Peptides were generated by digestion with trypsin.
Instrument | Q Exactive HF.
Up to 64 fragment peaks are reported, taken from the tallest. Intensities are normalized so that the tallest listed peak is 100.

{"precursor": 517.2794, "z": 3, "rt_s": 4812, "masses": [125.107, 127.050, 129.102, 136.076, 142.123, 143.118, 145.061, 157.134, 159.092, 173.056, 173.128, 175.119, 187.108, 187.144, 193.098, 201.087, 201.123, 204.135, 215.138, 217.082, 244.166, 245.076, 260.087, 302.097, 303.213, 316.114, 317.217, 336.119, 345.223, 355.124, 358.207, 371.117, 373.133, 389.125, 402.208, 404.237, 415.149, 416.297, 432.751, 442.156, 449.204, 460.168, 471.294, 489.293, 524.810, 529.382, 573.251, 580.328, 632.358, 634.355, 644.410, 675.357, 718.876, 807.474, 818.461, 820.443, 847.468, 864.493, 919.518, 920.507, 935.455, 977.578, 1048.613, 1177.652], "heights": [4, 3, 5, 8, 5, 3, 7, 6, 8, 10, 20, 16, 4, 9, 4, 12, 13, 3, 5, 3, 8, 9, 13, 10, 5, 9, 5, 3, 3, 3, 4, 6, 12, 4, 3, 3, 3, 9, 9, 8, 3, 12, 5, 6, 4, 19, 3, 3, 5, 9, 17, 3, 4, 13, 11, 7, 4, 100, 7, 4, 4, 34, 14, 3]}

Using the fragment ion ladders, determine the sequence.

The precursor ion (m/z 517.2794, charge 3+) has a neutral mass of 1548.816 Da.

The y series goes from the C-terminus, and its starting value is water plus a proton (19.018):
y1 175.119: +156.101 = R
y2 303.213: +128.094 = K
y3 416.297: +113.084 = L/I
y4 529.382: +113.085 = L/I
y5 644.410: +115.028 = D
y6 807.474: +163.064 = Y
y7 864.493: +57.019 = G
y8 977.578: +113.085 = L/I
y9 1048.613: +71.035 = A
y10 1177.652: +129.039 = E
Going from the last y ion to the whole peptide (MH+): 372.17 = a mass that would fit W + W

For the b series, read from the N-terminus and start from a proton (1.007):
b2 201.123: +200.116 = a gap consistent with L/I + S, or T + V
b(n) 573.251: +372.128 = an unresolved gap

The complement of y 1177.652 lies 172.06 from b 201.123: a gap consistent with D + G

Sequence with mass gaps: [gap 200.116][gap 172.06]EALGYDLLKR. Read L as L or I.

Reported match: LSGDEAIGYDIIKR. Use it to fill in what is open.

200.116 Da is LS, whose residues add up to 200.116.
172.06 Da is GD, whose residues add up to 172.048.
Total: 1548.815 Da calculated, 1548.816 Da from the precursor.

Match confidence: 99%
Peak annotations:
864.49,y7
977.58,y8
173.13,a2
529.38,y4
644.41,y5
175.12,y1
1048.61,y9
807.47,y6
260.09,SGD internal
201.12,b2
201.09,EA internal
373.13,GDEA internal
302.10,GDE internal
173.06,GD internal
316.11,DEA internal
432.75,y7²⁺
245.08,DE internal
416.30,y3
136.08,imm(Y)
145.06,SG internal
489.29,y8²⁺
303.21,y2
718.88,y13²⁺
847.47,y7-NH3
524.81,y9²⁺
449.20,IGYD internal
580.33,y10-H2O²⁺
336.12,GYD internal
127.05,SG-H2O internal
573.25,b6
404.24,y6²⁺
217.08,DE-CO internal
675.36,y12²⁺
1177.65,y10